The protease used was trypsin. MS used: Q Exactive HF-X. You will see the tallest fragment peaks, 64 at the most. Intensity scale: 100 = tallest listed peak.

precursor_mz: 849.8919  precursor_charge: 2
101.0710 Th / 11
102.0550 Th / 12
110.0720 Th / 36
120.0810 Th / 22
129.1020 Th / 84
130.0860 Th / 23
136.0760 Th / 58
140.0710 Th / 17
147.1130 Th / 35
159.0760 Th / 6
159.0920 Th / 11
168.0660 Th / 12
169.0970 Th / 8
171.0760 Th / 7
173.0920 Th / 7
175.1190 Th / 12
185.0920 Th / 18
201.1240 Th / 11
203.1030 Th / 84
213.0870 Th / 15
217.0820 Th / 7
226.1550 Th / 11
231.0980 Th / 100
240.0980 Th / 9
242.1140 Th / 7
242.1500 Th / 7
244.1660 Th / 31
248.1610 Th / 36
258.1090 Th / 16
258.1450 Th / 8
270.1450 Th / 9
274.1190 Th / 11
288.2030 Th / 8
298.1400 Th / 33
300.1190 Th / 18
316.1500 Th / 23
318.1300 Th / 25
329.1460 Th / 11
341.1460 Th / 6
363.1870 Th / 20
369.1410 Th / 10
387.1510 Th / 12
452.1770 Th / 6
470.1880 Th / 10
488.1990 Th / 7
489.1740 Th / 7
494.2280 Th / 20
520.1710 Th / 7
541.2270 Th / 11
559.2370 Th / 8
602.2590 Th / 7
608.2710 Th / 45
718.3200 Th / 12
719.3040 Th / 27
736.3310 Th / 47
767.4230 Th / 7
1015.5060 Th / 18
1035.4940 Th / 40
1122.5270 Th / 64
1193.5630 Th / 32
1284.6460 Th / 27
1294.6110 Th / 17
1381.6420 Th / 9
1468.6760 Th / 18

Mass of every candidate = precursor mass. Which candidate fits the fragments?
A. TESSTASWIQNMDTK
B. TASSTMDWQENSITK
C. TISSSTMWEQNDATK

Choice A, TESSTASWIQNMDTK.

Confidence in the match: 90%
Annotation:
231.0980 b(2)
129.1020 y(1)-H2O
203.1030 a(2)
1122.5270 y(9)
736.3310 y(6)
608.2710 y(5)
1035.4940 y(8)
248.1610 y(2)
147.1130 y(1)
1193.5630 y(10)
719.3040 y(6)-NH3
318.1300 b(3)
130.0860 y(1)-NH3
363.1870 y(3)
494.2280 y(4)
300.1190 b(3)-H2O
1468.6760 y(13)
1294.6110 y(11)
213.0870 b(2)-H2O
718.3200 y(6)-H2O
102.0550 imm(E)
387.1510 b(4)-H2O
274.1190 int(SW)
101.0710 imm(Q)
159.0920 imm(W)
1381.6420 y(12)
559.2370 b(6)-H2O
173.0920 int(TA)
489.1740 int(QNMD)
217.0820 int(ES)
488.1990 b(5)-H2O
242.1500 int(IQ)
159.0760 int(AS)